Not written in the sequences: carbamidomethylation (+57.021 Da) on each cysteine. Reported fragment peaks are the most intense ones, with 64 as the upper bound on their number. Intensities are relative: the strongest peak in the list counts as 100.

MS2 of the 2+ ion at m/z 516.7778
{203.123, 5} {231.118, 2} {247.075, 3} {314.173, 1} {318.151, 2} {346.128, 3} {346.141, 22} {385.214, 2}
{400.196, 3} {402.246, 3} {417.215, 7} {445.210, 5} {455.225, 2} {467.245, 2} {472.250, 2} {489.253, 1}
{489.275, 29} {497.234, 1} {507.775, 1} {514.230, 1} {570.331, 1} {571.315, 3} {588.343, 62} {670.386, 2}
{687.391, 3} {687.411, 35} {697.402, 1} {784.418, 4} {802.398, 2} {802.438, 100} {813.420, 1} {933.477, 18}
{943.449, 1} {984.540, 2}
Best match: VMDVVSNLR (0.99)
Modified residues: none
Calculated monoisotopic mass: 1031.5434 Da
Mass error: -2.2 ppm
Cleavages seen: 6 of 8
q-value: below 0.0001
Organism: Akkermansia muciniphila
Measured neutral mass: 1031.541 Da
Order not fixed by the main ion series: N7-R9
Fragment annotation: y7 802.438; y5 588.343; y6 687.411; y4 489.275; b3 346.141; y8 933.477; a4 417.215; a2 203.123; b4 445.210; y3 402.246; MD internal 247.075; y5-NH3 571.315; y6-NH3 670.386; b2 231.118; y3-NH3 385.214; y8^2+ 467.245; y4-NH3 472.250; precursor-H2O^2+ 507.775; y5-H2O 570.331

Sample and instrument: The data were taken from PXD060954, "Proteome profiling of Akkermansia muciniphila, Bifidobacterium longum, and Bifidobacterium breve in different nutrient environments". The sample was obtained from Akkermansia muciniphila ATCC BAA-835. Sample conditions: strain: ATCC BAA-835; treatment: monoculture; medium: BHI base medium; material: cell pellet; time: 24 h. Digested with trypsin. Data acquired on timsTOF Pro.